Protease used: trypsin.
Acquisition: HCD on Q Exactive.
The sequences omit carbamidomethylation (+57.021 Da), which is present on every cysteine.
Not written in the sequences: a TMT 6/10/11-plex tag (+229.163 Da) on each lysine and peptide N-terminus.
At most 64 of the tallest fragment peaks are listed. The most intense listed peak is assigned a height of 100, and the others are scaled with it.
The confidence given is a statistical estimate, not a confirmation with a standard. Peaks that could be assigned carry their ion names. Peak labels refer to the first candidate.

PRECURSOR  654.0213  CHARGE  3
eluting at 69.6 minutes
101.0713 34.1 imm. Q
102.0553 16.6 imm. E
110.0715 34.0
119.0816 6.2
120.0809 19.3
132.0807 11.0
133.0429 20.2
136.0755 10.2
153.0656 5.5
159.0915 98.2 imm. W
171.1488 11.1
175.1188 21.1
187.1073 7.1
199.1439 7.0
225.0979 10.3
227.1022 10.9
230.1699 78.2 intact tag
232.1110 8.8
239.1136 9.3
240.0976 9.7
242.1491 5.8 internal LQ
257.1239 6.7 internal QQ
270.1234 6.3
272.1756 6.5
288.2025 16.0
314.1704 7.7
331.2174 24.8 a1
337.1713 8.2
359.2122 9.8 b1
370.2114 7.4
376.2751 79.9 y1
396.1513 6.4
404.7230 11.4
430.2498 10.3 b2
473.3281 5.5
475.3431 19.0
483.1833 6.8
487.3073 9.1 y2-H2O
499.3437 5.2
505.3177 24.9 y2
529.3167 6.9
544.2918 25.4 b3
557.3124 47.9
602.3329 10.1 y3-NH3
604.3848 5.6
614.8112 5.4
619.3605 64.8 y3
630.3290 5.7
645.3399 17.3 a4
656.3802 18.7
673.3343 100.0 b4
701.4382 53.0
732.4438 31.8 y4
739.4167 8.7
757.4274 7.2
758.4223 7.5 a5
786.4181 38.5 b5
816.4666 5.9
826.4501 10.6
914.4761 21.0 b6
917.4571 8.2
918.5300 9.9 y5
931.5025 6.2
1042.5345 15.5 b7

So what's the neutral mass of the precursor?
1959.042 Da. Working: subtract the proton mass 1.00728 from the m/z, then multiply by 3.

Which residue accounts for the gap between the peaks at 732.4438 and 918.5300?
Difference 186.0862, in line with tryptophan (W) (residue mass 186.0793).

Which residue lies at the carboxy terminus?
Lysine, K.

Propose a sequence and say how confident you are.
{"EANELQQWINEK": "firm"}

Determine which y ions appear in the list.
y1, y2, y3, y4 and y5.